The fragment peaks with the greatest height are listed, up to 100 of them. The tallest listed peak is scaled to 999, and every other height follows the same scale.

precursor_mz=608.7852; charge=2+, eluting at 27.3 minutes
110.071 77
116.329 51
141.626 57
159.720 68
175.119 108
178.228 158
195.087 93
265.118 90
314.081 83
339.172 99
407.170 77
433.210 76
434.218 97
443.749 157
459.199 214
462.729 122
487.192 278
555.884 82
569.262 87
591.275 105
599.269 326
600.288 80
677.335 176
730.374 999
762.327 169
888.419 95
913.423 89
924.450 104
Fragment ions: {"y1": 175.119, "y3": 433.210, "y6": 730.374, "y7²⁺": 434.218, "y8": 924.450, "y8²⁺": 462.729, "b4": 487.192, "a2": 265.118, "a4": 459.199, "int GH": 195.087, "H immonium": 110.071}
Candidate sequences:
* YEGHPLSEER: firm
Modifications: none
Calculated mass: 1215.5520 Da
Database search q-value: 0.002
Species: Mus musculus
Observed mass: 1215.556 Da
Termini: one end was not made by the enzyme
Residues whose order the peaks leave open: Y1-E2, P5-S7

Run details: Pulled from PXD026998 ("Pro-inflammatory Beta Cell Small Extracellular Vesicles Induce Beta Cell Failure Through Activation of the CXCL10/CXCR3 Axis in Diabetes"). This one is from Mus musculus. Sample conditions: strain: MIN6; material: small extracellular vesicles from beta cells. Proteins were cut into peptides with trypsin. Fragmentation was carried out by HCD, with Orbitrap Fusion Lumos as the instrument.